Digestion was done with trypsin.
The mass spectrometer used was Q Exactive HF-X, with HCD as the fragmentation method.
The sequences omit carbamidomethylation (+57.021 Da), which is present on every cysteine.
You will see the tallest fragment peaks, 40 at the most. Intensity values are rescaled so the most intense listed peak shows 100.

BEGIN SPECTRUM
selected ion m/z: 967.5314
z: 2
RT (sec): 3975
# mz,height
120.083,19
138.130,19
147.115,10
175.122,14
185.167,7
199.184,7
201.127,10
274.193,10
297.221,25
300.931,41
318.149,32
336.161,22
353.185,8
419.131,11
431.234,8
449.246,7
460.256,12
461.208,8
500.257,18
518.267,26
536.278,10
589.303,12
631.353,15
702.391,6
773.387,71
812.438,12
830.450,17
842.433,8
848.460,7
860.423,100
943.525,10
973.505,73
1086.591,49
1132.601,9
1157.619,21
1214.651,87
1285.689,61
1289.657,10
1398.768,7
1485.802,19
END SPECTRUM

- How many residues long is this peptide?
  Residues: 19.

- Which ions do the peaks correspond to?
  175.122 y(1), 274.193 y(2), 460.256 y(4), 589.303 y(5), 773.387 y(7), 860.423 y(8), 973.505 y(9), 1086.591 y(10), 1157.619 y(11), 1214.651 y(12), 1285.689 y(13), 1398.768 y(14), 1485.802 y(15), 336.161 b(3), 449.246 b(4), 536.278 b(5), 848.460 b(9), 318.149 b(3)-H2O, 431.234 b(4)-H2O, 518.267 b(5)-H2O, 631.353 b(6)-H2O, 702.391 b(7)-H2O, 830.450 b(9)-H2O, 943.525 b(10)-H2O, 201.127 int(LS), 120.083 immonium F

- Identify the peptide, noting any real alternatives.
  #1 STFLSIAGALLSPSEGEVR (high)

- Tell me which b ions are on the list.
  b3, b4, b5 and b9.

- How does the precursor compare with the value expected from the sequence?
  Referenced to the computed m/z of 967.5151, the error is +16.8 ppm.

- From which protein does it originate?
  ABC transporter ATP-binding protein (MX635_10685, A0AAW8REE0, Carnobacterium divergens), residues 48 to 66; number of other genes with the same peptide: 1.

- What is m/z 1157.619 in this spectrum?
  You are looking at y(11) at m/z 1157.619, which corresponds to the last 11 residues (ALLSPSEGEVR), charge 1+.